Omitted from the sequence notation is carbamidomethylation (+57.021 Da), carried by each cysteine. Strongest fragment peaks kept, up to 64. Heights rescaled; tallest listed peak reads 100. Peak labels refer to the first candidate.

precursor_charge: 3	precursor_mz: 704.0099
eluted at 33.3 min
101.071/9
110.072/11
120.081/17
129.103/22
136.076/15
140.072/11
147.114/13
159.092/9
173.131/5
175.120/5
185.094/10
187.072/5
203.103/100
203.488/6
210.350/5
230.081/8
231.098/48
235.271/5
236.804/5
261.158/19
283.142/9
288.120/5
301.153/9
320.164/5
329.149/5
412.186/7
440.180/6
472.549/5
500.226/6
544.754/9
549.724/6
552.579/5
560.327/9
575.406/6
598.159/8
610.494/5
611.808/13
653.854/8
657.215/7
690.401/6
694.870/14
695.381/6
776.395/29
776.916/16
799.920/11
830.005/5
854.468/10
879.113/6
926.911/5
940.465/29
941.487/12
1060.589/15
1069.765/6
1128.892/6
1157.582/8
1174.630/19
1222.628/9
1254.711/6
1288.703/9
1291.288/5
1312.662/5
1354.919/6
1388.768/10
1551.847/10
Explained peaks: 147.11 -> y1 +K; 261.16 -> y2 +N; 560.33 -> y4 +WI; 694.87 -> y11²⁺; 776.40 -> y12²⁺ +Y; 940.47 -> y16²⁺; 231.10 -> b2 +TE; 288.12 -> b3 +G; 129.10 -> y1-H2O; 1157.58 -> y9-NH3; 203.10 -> a2; 320.16 -> internal-GVY; 329.15 -> internal-GDGV; 136.08 -> immonium Y; 159.09 -> immonium W
Plausible peptides:
* TEGDGVYTLNNEKQ[Deamidated]WINK (35%)
* TEGDGVYTLNN[Deamidated]EKQWINK (30%)
* TEGDGVYTLN[Deamidated]NEKQWINK (25%)
These differ only in where the modification sits.
Protein: Haptoglobin (HP, P00738)
Taxon: Homo sapiens
Measured neutral mass: 2109.008 Da

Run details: organism=Homo sapiens. Protein digestion was performed with trypsin. The fragments were produced by HCD.